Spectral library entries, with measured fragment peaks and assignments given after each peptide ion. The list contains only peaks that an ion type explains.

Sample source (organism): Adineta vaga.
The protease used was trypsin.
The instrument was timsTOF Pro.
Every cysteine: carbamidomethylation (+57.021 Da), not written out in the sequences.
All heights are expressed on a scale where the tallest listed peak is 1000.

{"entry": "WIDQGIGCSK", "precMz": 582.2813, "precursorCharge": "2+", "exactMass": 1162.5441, "peaks": [[272.177, 350, "a2"], [356.193, 37, "int(QGIG)"], [394.171, 38, "y3"], [415.193, 45, "b3"], [451.194, 342, "y4"], [564.281, 131, "y5"], [573.770, 84, "parent-NH3^2"], [600.282, 37, "b5"], [621.303, 340, "y6"], [731.361, 43, "y7-H2O"], [732.333, 217, "y7-NH3"], [749.363, 220, "y7"], [846.376, 39, "y8-H2O"], [847.362, 43, "y8-NH3"], [864.390, 1000, "y8"], [977.472, 256, "y9"]]}
Probability: 99%

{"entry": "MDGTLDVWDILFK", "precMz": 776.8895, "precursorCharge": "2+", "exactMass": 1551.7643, "peaks": [[219.083, 44, "a2"], [247.076, 110, "b2"], [256.092, 53, "int(DGT-H2O)"], [274.102, 105, "int(DGT)"], [294.182, 199, "y2"], [302.115, 69, "int(WD)"], [304.096, 166, "b3"], [377.151, 119, "a4"], [387.134, 308, "b4-H2O"], [387.190, 116, "int(DGTL)"], [401.181, 67, "int(DVW)"], [405.147, 264, "b4"], [407.267, 315, "y3"], [415.198, 92, "int(WDI)"], [490.234, 153, "a5"], [500.217, 179, "b5-H2O"], [514.266, 51, "int(LDVW)"], [516.209, 129, "int(DVWD)"], [518.229, 59, "b5"], [520.352, 273, "y4"], [528.284, 62, "int(WDIL)"], [574.823, 47, "y9^2"], [615.245, 175, "b6-H2O"], [616.842, 34, "y10-NH3^2"], [633.256, 265, "b6"], [635.376, 389, "y5"], [644.855, 35, "y11-H2O^2"], [702.364, 79, "y12-H2O^2"], [704.327, 42, "a7"], [711.368, 29, "y12^2"], [714.316, 205, "b7-H2O"], [732.325, 143, "b7"], [767.884, 173, "parent-H2O^2"], [768.386, 204, "parent-NH3^2"], [821.456, 1000, "y6"], [900.389, 42, "b8-H2O"], [918.410, 27, "b8"], [920.524, 483, "y7"], [1033.434, 64, "b9"], [1035.552, 834, "y8"], [1146.509, 38, "b10"], [1148.634, 429, "y9"], [1249.678, 81, "y10"], [1259.600, 31, "b11"], [1306.705, 170, "y11"], [1421.737, 81, "y12"]]}
Probability: 99%

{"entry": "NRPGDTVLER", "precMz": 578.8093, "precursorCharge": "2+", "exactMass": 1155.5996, "peaks": [[254.124, 104, "b2-NH3"], [270.107, 70, "int(PGD)"], [271.151, 185, "b2"], [418.719, 75, "b8-NH3^2"], [540.255, 380, "b5"], [570.295, 379, "parent-NH3^2"], [617.363, 550, "y5"], [641.299, 218, "b6"], [712.378, 134, "a7"], [732.385, 60, "y6"], [740.375, 261, "b7"], [836.435, 59, "b8-NH3"], [853.450, 190, "b8"], [868.454, 55, "y8-H2O"], [886.465, 1000, "y8"], [954.507, 114, "a9"], [982.497, 235, "b9"]]}
Probability: 99%

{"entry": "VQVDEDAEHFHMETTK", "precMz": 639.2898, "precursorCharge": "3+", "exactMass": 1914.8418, "peaks": [[228.135, 79, "b2"], [349.210, 40, "y3"], [431.143, 104, "int(DEDA)"], [478.252, 52, "y4"], [512.226, 40, "b9^2"], [515.744, 111, "y8^2"], [606.268, 61, "y15^3"], [615.783, 221, "y10^2"], [633.287, 35, "parent-H2O^3"], [673.299, 203, "y11^2"], [728.812, 37, "y12-H2O^2"], [737.818, 96, "y12^2"], [746.352, 156, "y6"], [795.327, 518, "y13^2"], [795.832, 553, "y13^2 13C"], [835.857, 130, "y14-H2O^2"], [844.867, 1000, "y14^2"], [893.418, 162, "y7"], [900.381, 245, "y15-NH3^2"], [900.879, 352, "y15-NH3^2 13C"], [908.898, 108, "y15^2"]]}
Probability: 99%

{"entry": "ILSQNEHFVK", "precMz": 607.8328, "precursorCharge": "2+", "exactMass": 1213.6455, "peaks": [[199.181, 23, "a2"], [227.174, 42, "b2"], [246.182, 29, "y2"], [257.140, 18, "int(HF-CO)"], [285.136, 23, "int(HF)"], [314.209, 27, "b3"], [381.153, 51, "int(NEH)"], [384.206, 45, "int(HFV)"], [393.250, 94, "y3"], [414.181, 19, "int(EHF)"], [443.224, 67, "int(LSQN)"], [451.234, 33, "y7^2"], [459.186, 27, "int(SQNE)"], [476.240, 24, "b8-H2O^2"], [485.248, 17, "b8^2"], [485.738, 22, "y8-H2O^2"], [494.749, 258, "y8^2"], [513.247, 18, "int(EHFV)"], [528.220, 63, "int(NEHF)"], [530.310, 246, "y4"], [542.288, 39, "y9-H2O^2"], [542.781, 51, "y9-NH3^2"], [551.289, 193, "y9^2"], [598.825, 61, "parent-H2O^2"], [641.339, 35, "y5-H2O"], [659.353, 140, "y5"], [755.385, 22, "y6-H2O"], [773.395, 404, "y6"], [794.413, 26, "a7"], [805.393, 38, "b7-NH3"], [822.411, 59, "b7"], [823.412, 62, "b7 13C"], [883.445, 37, "y7-H2O"], [884.429, 111, "y7-NH3"], [901.454, 151, "y7"], [941.490, 27, "a8"], [952.457, 24, "b8-NH3"], [953.454, 29, "b8-NH3 13C"], [969.480, 56, "b8"], [970.475, 135, "y8-H2O"], [971.465, 148, "y8-NH3"], [988.484, 1000, "y8"], [1068.545, 30, "b9"], [1083.567, 29, "y9-H2O"], [1101.568, 226, "y9"]]}
Probability: 99%